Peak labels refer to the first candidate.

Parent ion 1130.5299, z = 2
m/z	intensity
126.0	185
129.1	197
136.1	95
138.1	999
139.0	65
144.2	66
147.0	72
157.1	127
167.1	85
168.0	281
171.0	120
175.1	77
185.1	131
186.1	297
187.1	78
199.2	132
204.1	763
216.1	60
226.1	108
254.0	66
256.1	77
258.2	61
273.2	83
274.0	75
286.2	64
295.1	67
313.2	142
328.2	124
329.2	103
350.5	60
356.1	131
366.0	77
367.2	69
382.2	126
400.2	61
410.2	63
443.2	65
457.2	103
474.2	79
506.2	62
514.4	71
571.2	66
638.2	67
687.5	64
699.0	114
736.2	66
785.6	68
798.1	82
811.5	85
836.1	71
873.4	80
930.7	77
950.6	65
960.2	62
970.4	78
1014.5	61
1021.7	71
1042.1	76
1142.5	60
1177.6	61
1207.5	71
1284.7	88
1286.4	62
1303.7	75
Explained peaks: -
Proposed peptides: unidentified

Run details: Organism of origin: Mus musculus. What were the spectra measured on? Orbitrap Fusion Lumos. Low-resolution MS/MS; allow 0.5 m/z on fragment masses.